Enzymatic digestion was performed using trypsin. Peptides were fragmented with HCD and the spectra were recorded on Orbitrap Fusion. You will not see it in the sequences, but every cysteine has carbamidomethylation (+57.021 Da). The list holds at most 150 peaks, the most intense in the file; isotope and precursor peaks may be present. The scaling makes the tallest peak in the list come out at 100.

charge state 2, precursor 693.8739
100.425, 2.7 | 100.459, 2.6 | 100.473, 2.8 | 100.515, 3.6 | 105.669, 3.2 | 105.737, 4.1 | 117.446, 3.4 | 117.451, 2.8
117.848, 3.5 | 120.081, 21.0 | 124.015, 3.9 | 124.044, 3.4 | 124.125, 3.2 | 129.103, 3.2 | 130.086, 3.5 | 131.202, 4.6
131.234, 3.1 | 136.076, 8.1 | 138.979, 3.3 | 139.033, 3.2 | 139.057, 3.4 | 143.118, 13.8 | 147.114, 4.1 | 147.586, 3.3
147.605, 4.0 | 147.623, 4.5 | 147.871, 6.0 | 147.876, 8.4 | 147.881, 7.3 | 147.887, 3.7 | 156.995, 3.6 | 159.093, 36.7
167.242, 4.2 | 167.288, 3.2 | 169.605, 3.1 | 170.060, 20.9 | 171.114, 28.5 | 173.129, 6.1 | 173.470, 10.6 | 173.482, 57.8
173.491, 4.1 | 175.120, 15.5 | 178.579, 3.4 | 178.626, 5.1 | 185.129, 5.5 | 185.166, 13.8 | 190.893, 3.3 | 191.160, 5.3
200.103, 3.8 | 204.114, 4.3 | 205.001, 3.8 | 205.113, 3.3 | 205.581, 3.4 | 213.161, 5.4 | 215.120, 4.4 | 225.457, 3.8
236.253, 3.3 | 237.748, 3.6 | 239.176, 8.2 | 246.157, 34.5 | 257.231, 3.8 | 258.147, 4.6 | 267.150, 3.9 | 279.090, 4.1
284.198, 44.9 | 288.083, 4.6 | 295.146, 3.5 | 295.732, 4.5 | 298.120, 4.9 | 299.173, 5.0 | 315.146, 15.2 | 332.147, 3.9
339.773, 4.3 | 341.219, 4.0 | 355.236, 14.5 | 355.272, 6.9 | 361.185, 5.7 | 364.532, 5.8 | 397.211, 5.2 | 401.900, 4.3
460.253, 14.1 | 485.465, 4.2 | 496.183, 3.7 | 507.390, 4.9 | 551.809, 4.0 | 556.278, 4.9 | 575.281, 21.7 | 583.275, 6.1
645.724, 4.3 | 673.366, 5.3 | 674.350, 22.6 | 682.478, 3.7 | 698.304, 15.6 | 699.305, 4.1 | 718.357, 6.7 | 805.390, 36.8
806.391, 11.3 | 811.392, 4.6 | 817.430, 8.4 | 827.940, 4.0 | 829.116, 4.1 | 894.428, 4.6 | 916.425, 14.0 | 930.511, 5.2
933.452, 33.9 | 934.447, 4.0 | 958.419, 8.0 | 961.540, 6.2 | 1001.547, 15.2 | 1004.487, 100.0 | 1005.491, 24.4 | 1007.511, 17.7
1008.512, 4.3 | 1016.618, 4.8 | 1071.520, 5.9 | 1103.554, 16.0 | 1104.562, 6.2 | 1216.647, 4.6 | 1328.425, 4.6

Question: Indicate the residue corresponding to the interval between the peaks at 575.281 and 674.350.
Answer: The separation is 99.069, consistent with valine (V) at residue mass 99.068.

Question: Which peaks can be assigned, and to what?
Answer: y9 (1004.487), b3 (284.198), y7 (805.390), y2 (246.157), y8 (933.452), b2 (171.114), y9 iso1 (1005.491), y6 (674.350), y5 (575.281), y10 (1103.554), y1 (175.120), int ALVA (355.236), y4 (460.253), y8-NH3 (916.425), int LV-CO (185.166), a2 (143.118), y7 iso1 (806.391), y10 iso1 (1104.562), y3 (361.185), int AL (185.129), int LV (213.161), int VAQ (299.173), y11 (1216.647), y8 iso1 (934.447), int AQ (200.103)

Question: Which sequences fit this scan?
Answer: VALVAQMVDVDAR
Reliability: 0.99